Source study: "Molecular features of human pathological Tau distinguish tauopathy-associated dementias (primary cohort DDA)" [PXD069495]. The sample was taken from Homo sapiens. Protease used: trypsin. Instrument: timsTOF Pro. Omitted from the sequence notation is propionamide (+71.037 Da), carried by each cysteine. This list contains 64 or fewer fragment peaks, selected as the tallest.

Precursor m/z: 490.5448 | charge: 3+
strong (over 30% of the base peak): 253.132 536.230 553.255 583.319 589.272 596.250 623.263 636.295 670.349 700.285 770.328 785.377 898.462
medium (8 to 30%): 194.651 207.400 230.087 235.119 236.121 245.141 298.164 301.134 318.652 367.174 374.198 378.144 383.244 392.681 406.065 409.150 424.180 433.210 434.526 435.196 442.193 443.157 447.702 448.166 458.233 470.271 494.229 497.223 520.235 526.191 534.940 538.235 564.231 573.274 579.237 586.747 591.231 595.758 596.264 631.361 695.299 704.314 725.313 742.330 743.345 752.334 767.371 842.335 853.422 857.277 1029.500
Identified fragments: 253.132 y2, 367.174 y3, 553.255 y4, 700.285 y5, 424.180 y6^2+, 494.229 b4, 623.263 b5, 770.328 b6, 235.119 y2-H2O, 536.230 y4-NH3, 752.334 b6-H2O, 448.166 int. M(ox)WN
Matches: {"SKDYEFM(ox)WNPH": "99%"}
Theoretical neutral mass: 1468.6082 Da | Precursor mass error: +3.0 ppm | Cleavages seen: 6 of 10 | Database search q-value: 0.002 | Protein: Creatine kinase B-type (CKB, P12277) | Precursor neutral mass: 1468.613 Da | Termini: one end was not made by the enzyme | Residues the ladder does not order: S1-Y4, P10-H11